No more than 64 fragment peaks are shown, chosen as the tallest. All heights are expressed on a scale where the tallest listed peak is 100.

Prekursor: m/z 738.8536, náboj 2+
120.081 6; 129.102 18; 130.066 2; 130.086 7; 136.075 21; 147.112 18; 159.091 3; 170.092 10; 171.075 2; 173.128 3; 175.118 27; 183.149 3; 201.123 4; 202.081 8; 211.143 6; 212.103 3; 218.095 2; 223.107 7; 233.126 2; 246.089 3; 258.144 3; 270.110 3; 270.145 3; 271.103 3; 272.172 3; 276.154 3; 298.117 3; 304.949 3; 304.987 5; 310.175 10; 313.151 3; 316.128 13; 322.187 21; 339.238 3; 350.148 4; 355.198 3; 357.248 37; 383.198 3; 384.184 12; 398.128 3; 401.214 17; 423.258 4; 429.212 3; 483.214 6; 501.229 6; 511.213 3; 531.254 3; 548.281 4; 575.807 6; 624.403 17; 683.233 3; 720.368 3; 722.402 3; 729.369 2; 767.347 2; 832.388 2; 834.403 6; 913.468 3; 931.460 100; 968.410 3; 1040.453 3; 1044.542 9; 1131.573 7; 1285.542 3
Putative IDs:
  GSSNSLPSQAFPER | 99%
Mods: none | Precursor mass error: -5.3 ppm | Cleavages seen: 7 of 13
Fragment annotation:
120.081 6 = imm F; 129.102 18 = none; 130.066 2 = none; 130.086 7 = none; 136.075 21 = none; 147.112 18 = none; 159.091 3 = none; 170.092 10 = none; 171.075 2 = none; 173.128 3 = none; 175.118 27 = y1; 183.149 3 = none; 201.123 4 = none; 202.081 8 = none; 211.143 6 = none; 212.103 3 = none; 218.095 2 = none; 223.107 7 = none; 233.126 2 = none; 246.089 3 = none; 258.144 3 = none; 270.110 3 = none; 270.145 3 = none; 271.103 3 = none; 272.172 3 = none; 276.154 3 = none; 298.117 3 = none; 304.949 3 = none; 304.987 5 = none; 310.175 10 = none; 313.151 3 = internal-PSQ; 316.128 13 = none; 322.187 21 = none; 339.238 3 = none; 350.148 4 = none; 355.198 3 = none; 357.248 37 = none; 383.198 3 = y3-H2O; 384.184 12 = y3-NH3; 398.128 3 = none; 401.214 17 = y3; 423.258 4 = none; 429.212 3 = none; 483.214 6 = none; 501.229 6 = none; 511.213 3 = none; 531.254 3 = y4-NH3; 548.281 4 = y4; 575.807 6 = none; 624.403 17 = none; 683.233 3 = none; 720.368 3 = none; 722.402 3 = none; 729.369 2 = y6-H2O; 767.347 2 = none; 832.388 2 = none; 834.403 6 = y7; 913.468 3 = none; 931.460 100 = y8; 968.410 3 = none; 1040.453 3 = none; 1044.542 9 = y9; 1131.573 7 = y10; 1285.542 3 = none

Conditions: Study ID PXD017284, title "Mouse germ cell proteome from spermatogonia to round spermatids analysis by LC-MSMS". Species: Mus musculus. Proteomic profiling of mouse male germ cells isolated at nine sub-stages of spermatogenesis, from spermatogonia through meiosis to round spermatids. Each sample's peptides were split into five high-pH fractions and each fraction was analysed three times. Sample details: material: male germ cells; fraction: fraction 2. Enzyme used for proteolysis: trypsin. Tandem mass spectra were obtained on Q Exactive HF by means of HCD fragmentation.